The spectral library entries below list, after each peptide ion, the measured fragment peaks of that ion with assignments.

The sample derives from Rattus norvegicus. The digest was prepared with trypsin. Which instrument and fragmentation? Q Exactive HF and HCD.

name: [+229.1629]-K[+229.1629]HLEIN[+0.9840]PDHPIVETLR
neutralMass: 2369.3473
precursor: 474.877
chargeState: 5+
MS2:
m_z 101.071 y 8
m_z 102.056 y 16 assignment immonium E
m_z 110.072 y 100 assignment immonium H
m_z 120.081 y 17
m_z 136.076 y 18
m_z 159.092 y 50
m_z 175.119 y 24 assignment y1
m_z 183.150 y 22 assignment internal PI-CO
m_z 211.145 y 11 assignment internal PI
m_z 213.087 y 6 assignment internal N[+0.9840]P
m_z 230.170 y 24 assignment cleaved tag
m_z 232.837 y 6
m_z 237.135 y 5
m_z 248.181 y 9
m_z 294.219 y 6 assignment b1^2
m_z 313.546 y 7
m_z 317.203 y 5
m_z 322.877 y 11 assignment b4^3
m_z 336.701 y 14
m_z 344.214 y 36
m_z 348.751 y 14
m_z 350.146 y 13 assignment internal PDH
m_z 354.220 y 9
m_z 362.748 y 56 assignment b2^2
m_z 363.729 y 6
m_z 376.277 y 48
m_z 389.250 y 14 assignment y3
m_z 398.913 y 10 assignment b6^3
m_z 411.225 y 8
m_z 414.255 y 9 assignment y7^2
m_z 419.292 y 19 assignment b3^2
m_z 428.251 y 5
m_z 430.289 y 22
m_z 447.259 y 32
m_z 469.811 y 8
m_z 476.775 y 46
m_z 478.290 y 9
m_z 482.785 y 7 assignment y8^2
m_z 483.812 y 42 assignment b4^2
m_z 489.361 y 6
m_z 490.319 y 6
m_z 492.282 y 9
m_z 504.283 y 7
m_z 515.293 y 6 assignment b9^3
m_z 518.293 y 11 assignment y4
m_z 529.354 y 11
m_z 540.354 y 7 assignment b5^2
m_z 541.771 y 5
m_z 579.822 y 6 assignment y10-H2O^2
m_z 588.822 y 14 assignment y10^2
m_z 589.309 y 9
m_z 591.377 y 13
m_z 597.867 y 34 assignment b6^2
m_z 617.363 y 37 assignment y5
m_z 644.384 y 16
m_z 646.844 y 5
m_z 690.408 y 10
m_z 703.906 y 27 assignment b8^2
m_z 714.417 y 16
m_z 718.331 y 8
m_z 730.448 y 17 assignment y6
m_z 758.426 y 27
m_z 818.469 y 11
m_z 827.502 y 36 assignment y7
Confidence in the match: confident